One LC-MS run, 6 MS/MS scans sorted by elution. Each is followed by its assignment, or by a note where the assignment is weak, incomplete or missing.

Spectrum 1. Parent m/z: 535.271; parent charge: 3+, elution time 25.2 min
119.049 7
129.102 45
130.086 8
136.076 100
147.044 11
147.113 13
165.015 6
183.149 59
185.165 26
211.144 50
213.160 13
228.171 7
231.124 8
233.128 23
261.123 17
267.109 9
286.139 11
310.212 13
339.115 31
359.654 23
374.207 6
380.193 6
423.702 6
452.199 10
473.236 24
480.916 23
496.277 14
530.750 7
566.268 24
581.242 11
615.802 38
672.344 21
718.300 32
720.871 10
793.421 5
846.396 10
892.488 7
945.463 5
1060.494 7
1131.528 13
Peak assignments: no ion series assigned
First choice: unidentified
Measured neutral mass: 1602.791 Da

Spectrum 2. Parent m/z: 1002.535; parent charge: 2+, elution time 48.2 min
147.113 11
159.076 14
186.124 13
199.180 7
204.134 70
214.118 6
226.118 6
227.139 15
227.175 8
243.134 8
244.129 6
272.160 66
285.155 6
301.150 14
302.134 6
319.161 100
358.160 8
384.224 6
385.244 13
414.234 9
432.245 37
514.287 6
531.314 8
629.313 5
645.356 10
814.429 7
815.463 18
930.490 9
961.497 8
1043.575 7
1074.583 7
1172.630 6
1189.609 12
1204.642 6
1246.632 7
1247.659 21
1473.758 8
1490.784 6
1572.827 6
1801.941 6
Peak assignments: no ion series assigned
First choice: not identified
Measured neutral mass: 2003.055 Da

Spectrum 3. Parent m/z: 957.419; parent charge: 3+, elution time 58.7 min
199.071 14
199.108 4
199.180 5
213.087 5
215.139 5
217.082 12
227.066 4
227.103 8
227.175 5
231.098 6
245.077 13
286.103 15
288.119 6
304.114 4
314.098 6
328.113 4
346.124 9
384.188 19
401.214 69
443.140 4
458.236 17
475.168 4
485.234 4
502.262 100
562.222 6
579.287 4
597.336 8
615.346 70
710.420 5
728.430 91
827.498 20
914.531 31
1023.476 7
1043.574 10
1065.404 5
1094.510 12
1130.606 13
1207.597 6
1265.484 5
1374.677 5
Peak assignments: no ion series assigned
First choice: unassigned
Measured neutral mass: 2869.235 Da

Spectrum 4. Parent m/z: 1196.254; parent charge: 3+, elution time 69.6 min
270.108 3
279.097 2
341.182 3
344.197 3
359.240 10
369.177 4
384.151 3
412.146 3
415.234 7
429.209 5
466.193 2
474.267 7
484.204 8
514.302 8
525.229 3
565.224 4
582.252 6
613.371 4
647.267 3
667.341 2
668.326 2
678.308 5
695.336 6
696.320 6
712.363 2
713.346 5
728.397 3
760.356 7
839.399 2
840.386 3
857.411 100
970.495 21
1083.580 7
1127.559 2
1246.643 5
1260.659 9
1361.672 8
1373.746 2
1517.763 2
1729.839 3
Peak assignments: no ion series assigned
First choice: no peptide assigned
Measured neutral mass: 3585.740 Da

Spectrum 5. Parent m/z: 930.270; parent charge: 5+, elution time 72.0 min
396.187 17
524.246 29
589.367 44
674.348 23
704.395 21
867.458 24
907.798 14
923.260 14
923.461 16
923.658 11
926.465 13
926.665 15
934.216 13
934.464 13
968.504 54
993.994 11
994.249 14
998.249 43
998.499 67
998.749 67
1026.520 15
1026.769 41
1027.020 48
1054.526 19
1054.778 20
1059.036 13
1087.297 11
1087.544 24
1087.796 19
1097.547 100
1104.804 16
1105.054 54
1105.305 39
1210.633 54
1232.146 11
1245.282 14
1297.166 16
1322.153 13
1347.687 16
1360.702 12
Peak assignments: no ion series assigned
First choice: not identified
Measured neutral mass: 4646.314 Da
Seems to contain ions of: EVANQIGTVHHEMTYTIQEGLDAIRDVIYHIETYDVTTIR (5+, m/z 929.67): y5 589.37, y6 704.40, y7 867.46, y8 968.50, y9 1097.55, y10 1210.63, y11 1347.69

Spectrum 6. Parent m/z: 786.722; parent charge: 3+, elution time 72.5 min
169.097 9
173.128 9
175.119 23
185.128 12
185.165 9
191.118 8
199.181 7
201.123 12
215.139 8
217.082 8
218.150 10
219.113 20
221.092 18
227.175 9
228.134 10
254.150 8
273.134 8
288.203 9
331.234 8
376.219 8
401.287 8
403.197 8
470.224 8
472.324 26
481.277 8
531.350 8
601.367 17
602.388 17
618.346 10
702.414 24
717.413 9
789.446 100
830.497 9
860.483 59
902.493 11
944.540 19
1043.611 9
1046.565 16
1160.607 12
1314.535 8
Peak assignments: no ion series assigned
First choice: none found
Measured neutral mass: 2357.144 Da

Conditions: Organism of origin: Aliivibrio salmonicida LFI1238. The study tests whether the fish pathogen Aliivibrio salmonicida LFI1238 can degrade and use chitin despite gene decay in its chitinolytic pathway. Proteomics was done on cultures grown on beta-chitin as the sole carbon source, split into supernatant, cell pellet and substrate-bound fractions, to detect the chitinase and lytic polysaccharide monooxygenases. Sample details: strain: LFI1238; medium: minimal medium with 1% beta-chitin as sole carbon source; time: mid-exponential phase. Enzyme: trypsin. Instrument and fragmentation method: Q Exactive, HCD.